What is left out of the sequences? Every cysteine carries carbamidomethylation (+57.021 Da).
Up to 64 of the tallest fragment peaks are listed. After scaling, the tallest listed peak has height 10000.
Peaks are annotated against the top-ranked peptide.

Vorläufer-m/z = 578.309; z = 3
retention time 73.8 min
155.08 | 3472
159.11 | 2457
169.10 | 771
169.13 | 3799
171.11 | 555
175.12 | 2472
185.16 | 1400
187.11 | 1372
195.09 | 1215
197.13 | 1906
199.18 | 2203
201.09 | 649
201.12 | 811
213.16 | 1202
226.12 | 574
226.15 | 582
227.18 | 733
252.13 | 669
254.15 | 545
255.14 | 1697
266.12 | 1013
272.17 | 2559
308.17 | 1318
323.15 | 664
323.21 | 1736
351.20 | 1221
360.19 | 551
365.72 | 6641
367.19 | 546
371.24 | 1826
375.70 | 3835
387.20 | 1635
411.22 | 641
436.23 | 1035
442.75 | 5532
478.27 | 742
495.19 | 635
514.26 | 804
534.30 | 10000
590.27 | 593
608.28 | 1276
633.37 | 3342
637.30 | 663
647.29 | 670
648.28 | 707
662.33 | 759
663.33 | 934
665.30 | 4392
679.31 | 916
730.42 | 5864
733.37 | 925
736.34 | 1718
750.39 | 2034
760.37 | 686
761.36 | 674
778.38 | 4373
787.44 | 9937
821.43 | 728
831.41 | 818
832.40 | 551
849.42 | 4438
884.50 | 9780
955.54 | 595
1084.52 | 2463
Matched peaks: y1 at 175.12; y2 at 272.17; y3 at 371.24; y4 at 534.30; y5 at 633.37; y6 at 730.42; y6(2+) at 365.72; y7 at 787.44; y8 at 884.50; y8(2+) at 442.75; y9 at 955.54; y9(2+) at 478.27; b2 at 171.11; b3 at 308.17; b4 at 436.23; b6 at 608.28; b7 at 665.30; b8 at 778.38; b9 at 849.42; y2-17 at 255.14; b6-18 at 590.27; b7-18 at 647.29; b7-17 at 648.28; b8-18 at 760.37; b9-18 at 831.41; b9-17 at 832.40; a7 at 637.30; a8 at 750.39; a9 at 821.43; int PG at 155.08; int AP at 169.10; int PV-28 at 169.13; int GH at 195.09; int PV at 197.13; int APG at 226.12; int PGP at 252.13; int GPV at 254.15; int HQ at 266.12; int GHQ at 323.15; int PGPV at 351.20; int PVY at 360.19; int PGPVY at 514.26
Rank 1: LGHQGDGIAPGPVYVPR
Confidence: confident
Molecular formula: C78H121N23O22
Calculated mass: 1731.9057 Da
Bonds covered: 14 of 16
Protein's organism: Ruegeria pomeroyi
Neutral mass: 1731.905 Da

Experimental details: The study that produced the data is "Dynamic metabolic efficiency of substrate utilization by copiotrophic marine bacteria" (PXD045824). The study covers Alteromonas macleodii and Ruegeria pomeroyi DSS-3. Experimental condition: strain: DSS-3; material: cells; medium: acetate. Proteins were subjected to digestion with trypsin. Data were collected on Orbitrap Fusion.